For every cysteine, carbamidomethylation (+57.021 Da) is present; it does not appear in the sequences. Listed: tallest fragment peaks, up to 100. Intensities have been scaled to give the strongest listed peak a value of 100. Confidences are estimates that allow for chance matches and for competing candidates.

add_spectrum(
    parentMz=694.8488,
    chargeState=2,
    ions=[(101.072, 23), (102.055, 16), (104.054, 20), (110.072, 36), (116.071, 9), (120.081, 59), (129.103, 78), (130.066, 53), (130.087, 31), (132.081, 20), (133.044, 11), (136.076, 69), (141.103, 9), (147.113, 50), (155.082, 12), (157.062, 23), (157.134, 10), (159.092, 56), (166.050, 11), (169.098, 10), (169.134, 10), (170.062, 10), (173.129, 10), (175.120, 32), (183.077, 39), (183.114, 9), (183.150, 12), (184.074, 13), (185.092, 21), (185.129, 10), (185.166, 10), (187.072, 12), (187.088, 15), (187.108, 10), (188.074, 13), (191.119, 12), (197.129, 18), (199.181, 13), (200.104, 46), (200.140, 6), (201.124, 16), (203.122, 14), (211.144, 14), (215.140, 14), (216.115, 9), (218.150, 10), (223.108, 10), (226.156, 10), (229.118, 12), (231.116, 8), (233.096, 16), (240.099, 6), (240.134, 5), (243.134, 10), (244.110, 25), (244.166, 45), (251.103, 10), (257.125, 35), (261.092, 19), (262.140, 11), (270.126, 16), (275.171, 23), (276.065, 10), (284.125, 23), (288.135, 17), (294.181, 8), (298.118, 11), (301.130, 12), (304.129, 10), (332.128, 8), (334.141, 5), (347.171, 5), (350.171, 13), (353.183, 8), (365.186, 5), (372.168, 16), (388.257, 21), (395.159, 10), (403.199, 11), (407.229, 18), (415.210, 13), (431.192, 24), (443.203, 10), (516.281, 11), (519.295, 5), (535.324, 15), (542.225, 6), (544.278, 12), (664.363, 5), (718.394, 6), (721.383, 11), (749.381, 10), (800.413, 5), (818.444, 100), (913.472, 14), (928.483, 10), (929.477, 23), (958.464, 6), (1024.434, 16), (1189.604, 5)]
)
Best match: AQGWQPGEFLGAK (secure, 99%)
Modifications: none; Elemental formula: C64H93N17O18; Intensity explained: 44%; Bonds covered: 11 of 12; Protein: Protein pxr-1 (pxr-1, Q7SHT5); Measured neutral mass: 1387.683 Da; Residues whose order the peaks leave open: A1-Q2
Assignments:
y8	818.444
y1-H2O	129.103
imm. F	120.081
imm. W	159.092
y1	147.113
b2	200.104
b2-NH3	183.077
b3	257.125
y1-NH3	130.087
PGEF internal	431.192
y3	275.171
PGE internal	284.125
y9-NH3	929.477
imm. Q	101.072
y4	388.257
y2-NH3	201.124
QGW internal	372.168
imm. E	102.055
y5	535.324
a4	415.210
PGEFL internal	544.278
y7	721.383
y2	218.150
b4	443.203
y9-H2O	928.483
y2-H2O	200.140
b3-NH3	240.099
y11	1189.604
GEF internal	334.141
y6	664.363

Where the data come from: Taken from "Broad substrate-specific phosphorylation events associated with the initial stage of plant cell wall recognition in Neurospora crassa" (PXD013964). Sample origin: Neurospora crassa. Conditions of this sample: strain: FGSC 2489; genotype: wild type; medium: Vogel's salts, pre-grown on 2% sucrose; treatment: cellobiose; dose: 0.5%; time: 2 minute. Digest: trypsin. Measured on Q Exactive.